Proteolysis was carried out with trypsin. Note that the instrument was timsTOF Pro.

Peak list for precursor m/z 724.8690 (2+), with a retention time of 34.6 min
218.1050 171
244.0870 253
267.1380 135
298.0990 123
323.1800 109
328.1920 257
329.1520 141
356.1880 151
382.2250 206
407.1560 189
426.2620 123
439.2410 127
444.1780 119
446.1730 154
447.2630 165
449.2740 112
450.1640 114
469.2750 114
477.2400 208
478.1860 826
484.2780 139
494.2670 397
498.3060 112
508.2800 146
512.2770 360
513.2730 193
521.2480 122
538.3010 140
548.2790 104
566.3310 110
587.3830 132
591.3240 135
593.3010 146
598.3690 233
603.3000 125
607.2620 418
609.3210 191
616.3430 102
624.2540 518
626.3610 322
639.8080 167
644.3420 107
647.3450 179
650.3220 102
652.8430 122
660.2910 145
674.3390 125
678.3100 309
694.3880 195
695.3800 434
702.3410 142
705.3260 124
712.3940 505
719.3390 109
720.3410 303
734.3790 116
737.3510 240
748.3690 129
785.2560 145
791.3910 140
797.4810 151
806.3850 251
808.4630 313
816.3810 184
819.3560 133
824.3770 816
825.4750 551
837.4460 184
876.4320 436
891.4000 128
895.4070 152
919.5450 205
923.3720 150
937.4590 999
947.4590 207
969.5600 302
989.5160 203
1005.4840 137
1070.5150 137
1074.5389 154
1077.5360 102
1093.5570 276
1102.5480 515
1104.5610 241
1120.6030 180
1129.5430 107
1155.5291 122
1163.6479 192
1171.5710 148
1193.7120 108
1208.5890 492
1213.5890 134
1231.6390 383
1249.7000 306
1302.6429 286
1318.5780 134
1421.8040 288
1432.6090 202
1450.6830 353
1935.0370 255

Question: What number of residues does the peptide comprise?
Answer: A total of 15 residues.

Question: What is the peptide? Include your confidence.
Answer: GVAGAGVLSIYDQAQ
Chance of being right: 99%
Could also be: none close

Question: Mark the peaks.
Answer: 329.1520: y(3)-NH3, 356.1880: b(5), 407.1560: internal YDQ, 444.1780: y(4)-NH3, 494.2670: b(7)-H2O, 512.2770: b(7), 624.2540: y(5), 694.3880: b(9)-H2O, 712.3940: b(9), 719.3390: y(6)-H2O, 737.3510: y(6), 797.4810: a(10), 824.3770: y(7), 825.4750: b(10), 937.4590: y(8), 1093.5570: y(10), 1213.5890: b(13)-H2O, 1231.6390: b(13), 1302.6429: b(14)

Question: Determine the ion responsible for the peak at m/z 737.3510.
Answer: Identity of m/z 737.3510: y(6) - the last 6 residues (IYDQAQ), charge 1+.